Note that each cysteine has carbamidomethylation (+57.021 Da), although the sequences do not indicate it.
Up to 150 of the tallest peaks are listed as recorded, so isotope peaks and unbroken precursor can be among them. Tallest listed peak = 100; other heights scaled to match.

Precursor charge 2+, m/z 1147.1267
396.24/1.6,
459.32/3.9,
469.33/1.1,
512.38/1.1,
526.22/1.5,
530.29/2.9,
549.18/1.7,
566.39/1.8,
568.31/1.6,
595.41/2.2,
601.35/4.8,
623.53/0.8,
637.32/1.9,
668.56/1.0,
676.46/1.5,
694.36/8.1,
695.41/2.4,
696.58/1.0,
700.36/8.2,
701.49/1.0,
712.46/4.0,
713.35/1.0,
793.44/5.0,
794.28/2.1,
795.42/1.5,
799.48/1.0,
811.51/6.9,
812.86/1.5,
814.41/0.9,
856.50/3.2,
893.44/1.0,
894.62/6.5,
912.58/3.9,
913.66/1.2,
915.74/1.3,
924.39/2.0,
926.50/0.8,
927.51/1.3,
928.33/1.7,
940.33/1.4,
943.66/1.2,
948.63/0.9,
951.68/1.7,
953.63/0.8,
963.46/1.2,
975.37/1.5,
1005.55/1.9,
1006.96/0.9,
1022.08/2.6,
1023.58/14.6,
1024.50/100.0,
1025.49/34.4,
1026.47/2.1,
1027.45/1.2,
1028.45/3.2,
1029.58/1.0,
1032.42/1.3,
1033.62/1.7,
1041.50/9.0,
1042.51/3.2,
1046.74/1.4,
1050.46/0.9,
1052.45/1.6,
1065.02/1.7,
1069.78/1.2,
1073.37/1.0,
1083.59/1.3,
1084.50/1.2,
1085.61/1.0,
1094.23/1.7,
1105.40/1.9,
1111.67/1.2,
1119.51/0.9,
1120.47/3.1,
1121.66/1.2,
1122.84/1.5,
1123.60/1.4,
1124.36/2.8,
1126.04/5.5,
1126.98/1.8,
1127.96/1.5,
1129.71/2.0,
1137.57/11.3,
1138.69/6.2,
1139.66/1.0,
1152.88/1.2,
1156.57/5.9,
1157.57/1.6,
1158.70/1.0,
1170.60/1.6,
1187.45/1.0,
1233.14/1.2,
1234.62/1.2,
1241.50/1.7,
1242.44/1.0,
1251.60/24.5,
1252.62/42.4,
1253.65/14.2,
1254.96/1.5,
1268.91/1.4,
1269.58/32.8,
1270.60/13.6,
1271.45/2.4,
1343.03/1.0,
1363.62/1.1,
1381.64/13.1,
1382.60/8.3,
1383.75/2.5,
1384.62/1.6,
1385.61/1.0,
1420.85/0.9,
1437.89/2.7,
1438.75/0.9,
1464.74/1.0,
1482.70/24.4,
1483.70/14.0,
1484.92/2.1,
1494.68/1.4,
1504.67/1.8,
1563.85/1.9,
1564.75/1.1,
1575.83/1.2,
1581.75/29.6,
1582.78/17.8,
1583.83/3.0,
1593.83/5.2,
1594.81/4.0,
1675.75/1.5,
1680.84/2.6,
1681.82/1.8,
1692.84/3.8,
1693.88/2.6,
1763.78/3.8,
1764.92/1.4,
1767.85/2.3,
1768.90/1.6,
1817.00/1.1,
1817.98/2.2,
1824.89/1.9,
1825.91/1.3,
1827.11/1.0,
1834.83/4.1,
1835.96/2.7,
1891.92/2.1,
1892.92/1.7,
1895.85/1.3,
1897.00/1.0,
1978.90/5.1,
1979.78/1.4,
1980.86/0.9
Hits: {"GAVVAAGSVVTEDIPAGVVAAGSPAK": "99%"}
Chemical formula: C100H169N27O34 | Calculated monoisotopic mass: 2292.2325 Da | Precursor mass error: +2.8 ppm | Share of listed intensity explained: 79% | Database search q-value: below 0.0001 | Organism: Eubacterium limosum | Order not shown by the fragments: G1-G7, P15-A16, G17-V18, P24-K26
Annotation: y12 1024.50 | y14 1252.62 | y12 13C 1025.49 | b14 1269.58 | y17 1581.75 | b14-H2O 1251.60 | y16 1482.70 | y17 13C 1582.78 | b12-H2O 1023.58 | y14 13C 1253.65 | y16 13C 1483.70 | b14 13C 1270.60 | y15 1381.64 | y13 1137.57 | b12 1041.50 | y15 13C 1382.60 | y8 700.36 | b9-H2O 694.36 | b10 811.51 | y13 13C 1138.69 | b13 1156.57 | b18 1593.83 | b23 1978.90 | b10-H2O 793.44 | y7 601.35 | b21 1834.83 | b9 712.46 | b18 13C 1594.81 | b11 912.58 | y5 459.32 | b19 1692.84 | b20 1763.78 | b12 13C 1042.51 | y10 856.50 | y13-NH3 1120.47 | y6 530.29 | b16 1437.89 | b21 13C 1835.96 | b19 13C 1693.88 | y18 1680.84 | b9-H2O 13C 695.41 | y19 1767.85 | b22 1891.92 | b10-H2O 13C 794.28 | y18 13C 1681.82 | b22 13C 1892.92 | y19 13C 1768.90 | b13 13C 1157.57 | b20 13C 1764.92 | b23 13C 1979.78 | y13-NH3 13C 1121.66 | b11 13C 913.66 | y8 13C 701.49 | b9 13C 713.35 | b16 13C 1438.75

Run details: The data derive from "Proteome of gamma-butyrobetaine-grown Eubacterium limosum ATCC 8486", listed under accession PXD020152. Sample: Eubacterium limosum. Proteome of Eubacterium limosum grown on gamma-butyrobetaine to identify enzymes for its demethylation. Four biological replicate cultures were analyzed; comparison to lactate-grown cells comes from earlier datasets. Recorded for this sample: strain: ATCC 8486; genome: CP019962.1; material: cells; treatment: gamma-butyrobetaine as growth substrate; dose: 50 mM; medium: defined anaerobic low salt medium. Cleavage enzyme: trypsin. Acquisition instrument: Orbitrap Fusion. Fragment tolerance: 0.5 m/z.